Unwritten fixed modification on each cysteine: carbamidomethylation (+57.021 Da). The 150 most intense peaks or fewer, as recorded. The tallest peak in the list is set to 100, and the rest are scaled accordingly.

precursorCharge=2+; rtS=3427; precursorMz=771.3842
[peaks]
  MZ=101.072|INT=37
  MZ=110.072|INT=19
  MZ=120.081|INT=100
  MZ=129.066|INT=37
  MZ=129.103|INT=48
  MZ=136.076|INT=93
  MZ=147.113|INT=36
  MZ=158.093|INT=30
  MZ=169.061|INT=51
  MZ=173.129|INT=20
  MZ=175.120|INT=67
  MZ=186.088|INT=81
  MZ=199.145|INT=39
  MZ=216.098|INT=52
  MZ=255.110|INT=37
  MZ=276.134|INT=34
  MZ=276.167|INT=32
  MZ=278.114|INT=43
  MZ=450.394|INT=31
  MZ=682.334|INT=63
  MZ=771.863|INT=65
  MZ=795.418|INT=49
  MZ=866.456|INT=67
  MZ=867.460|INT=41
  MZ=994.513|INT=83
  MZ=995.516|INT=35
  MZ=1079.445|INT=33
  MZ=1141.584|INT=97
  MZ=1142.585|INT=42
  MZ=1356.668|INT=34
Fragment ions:
- 175.120: y1 +R
- 276.167: y2 +T
- 682.334: y5 +CFV
- 795.418: y6 +L
- 866.456: y7 +A
- 994.513: y8 +Q
- 1141.584: y9 +F
- 1356.668: y11 +SQ
- 186.088: b2 +GQ
- 169.061: b2-NH3
- 255.110: b3-H2O
- 158.093: a2
- 216.098: int QS
- 276.134: int QF
- 101.072: immonium Q
- 120.081: immonium F
- 867.460: y7 M+1
- 995.516: y8 M+1
- 1142.585: y9 M+1
Putative IDs:
* GQSQFQALCFVTR (prob. 0.99)
Modifications: only the fixed ones; Formula: C67H104N20O20S; Error: +5.3 ppm; Matched intensity: 69%; Bond coverage: 8 of 12; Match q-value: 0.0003; Precursor neutral mass: 1540.754 Da; Order not shown by the fragments: G1-Q2, S3-Q4, C9-V11

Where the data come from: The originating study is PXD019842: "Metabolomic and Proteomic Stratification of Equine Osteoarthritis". Source organism: Equus caballus. The sample: material: synovial fluid; extract: ProteoMiner depleted. Digestion was done with trypsin. These spectra were measured on Q Exactive.